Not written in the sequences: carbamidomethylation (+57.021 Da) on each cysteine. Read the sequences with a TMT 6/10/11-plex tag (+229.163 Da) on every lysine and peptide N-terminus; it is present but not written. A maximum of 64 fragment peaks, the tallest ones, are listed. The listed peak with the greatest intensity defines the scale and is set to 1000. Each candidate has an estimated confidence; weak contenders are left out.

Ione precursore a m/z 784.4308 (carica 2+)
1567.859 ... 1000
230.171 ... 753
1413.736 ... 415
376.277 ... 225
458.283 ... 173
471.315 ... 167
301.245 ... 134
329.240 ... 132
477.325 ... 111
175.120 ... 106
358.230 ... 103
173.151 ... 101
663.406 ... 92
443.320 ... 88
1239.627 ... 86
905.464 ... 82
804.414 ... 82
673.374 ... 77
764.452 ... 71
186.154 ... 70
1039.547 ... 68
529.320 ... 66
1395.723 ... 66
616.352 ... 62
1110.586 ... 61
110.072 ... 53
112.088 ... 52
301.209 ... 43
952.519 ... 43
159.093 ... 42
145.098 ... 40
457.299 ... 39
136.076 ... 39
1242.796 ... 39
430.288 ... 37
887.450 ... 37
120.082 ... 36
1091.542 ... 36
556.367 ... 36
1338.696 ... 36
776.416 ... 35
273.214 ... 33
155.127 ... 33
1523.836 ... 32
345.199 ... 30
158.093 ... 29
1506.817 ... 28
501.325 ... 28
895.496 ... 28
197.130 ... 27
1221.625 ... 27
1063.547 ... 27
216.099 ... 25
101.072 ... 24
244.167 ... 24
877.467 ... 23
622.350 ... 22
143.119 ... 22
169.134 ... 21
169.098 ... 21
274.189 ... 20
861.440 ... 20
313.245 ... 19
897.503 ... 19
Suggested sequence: VEASGMTWTK (high, 99%)
Chemical formula: C64[13C]8H116N14[15N]2O20S
Monoisotopic mass: 1566.8482 Da
Backbone bonds with an ion: 9 of 9
Protein: Chaperone SurA (surA, Q0KEA9)
Position in protein: 172-181
Species: Cupriavidus necator
Observed mass: 1566.847 Da
Order not fixed by the main ion series: none
Ion assignments:
1567.859 ... 1000 = prec
230.171 ... 753 = intact tag
1413.736 ... 415 = ?
376.277 ... 225 = y1
458.283 ... 173 = b2
471.315 ... 167 = ?
301.245 ... 134 = a1
329.240 ... 132 = b1
477.325 ... 111 = y2
175.120 ... 106 = ?
358.230 ... 103 = ?
173.151 ... 101 = ?
663.406 ... 92 = y3
443.320 ... 88 = ?
1239.627 ... 86 = y9
905.464 ... 82 = b7
804.414 ... 82 = b6
673.374 ... 77 = b5
764.452 ... 71 = y4
186.154 ... 70 = ?
1039.547 ... 68 = y7
529.320 ... 66 = b3
1395.723 ... 66 = ?
616.352 ... 62 = b4
1110.586 ... 61 = y8
110.072 ... 53 = ?
112.088 ... 52 = ?
301.209 ... 43 = ?
952.519 ... 43 = y6
159.093 ... 42 = Imm-W
145.098 ... 40 = ?
457.299 ... 39 = ?
136.076 ... 39 = ?
1242.796 ... 39 = ?
430.288 ... 37 = a2
887.450 ... 37 = b7-H2O
120.082 ... 36 = ?
1091.542 ... 36 = b8
556.367 ... 36 = ?
1338.696 ... 36 = ?
776.416 ... 35 = a6
273.214 ... 33 = ?
155.127 ... 33 = ?
1523.836 ... 32 = ?
345.199 ... 30 = ?
158.093 ... 29 = ?
1506.817 ... 28 = ?
501.325 ... 28 = a3
895.496 ... 28 = y5
197.130 ... 27 = ?
1221.625 ... 27 = y9-H2O
1063.547 ... 27 = a8
216.099 ... 25 = int(ASG)
101.072 ... 24 = ?
244.167 ... 24 = ?
877.467 ... 23 = a7
622.350 ... 22 = ?
143.119 ... 22 = ?
169.134 ... 21 = ?
169.098 ... 21 = ?
274.189 ... 20 = ?
861.440 ... 20 = ?
313.245 ... 19 = ?
897.503 ... 19 = ?

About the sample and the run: Derived from Cupriavidus necator H16. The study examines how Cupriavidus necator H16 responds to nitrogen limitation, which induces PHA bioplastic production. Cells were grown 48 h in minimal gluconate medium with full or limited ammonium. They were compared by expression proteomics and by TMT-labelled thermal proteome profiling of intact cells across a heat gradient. Recorded for this sample: strain: H16; material: cells. Cleavage enzyme: trypsin. The mass spectrometer used for acquisition was Q Exactive. Fragment m/z values are singly charged equivalents where a charge could be assigned, and as recorded otherwise.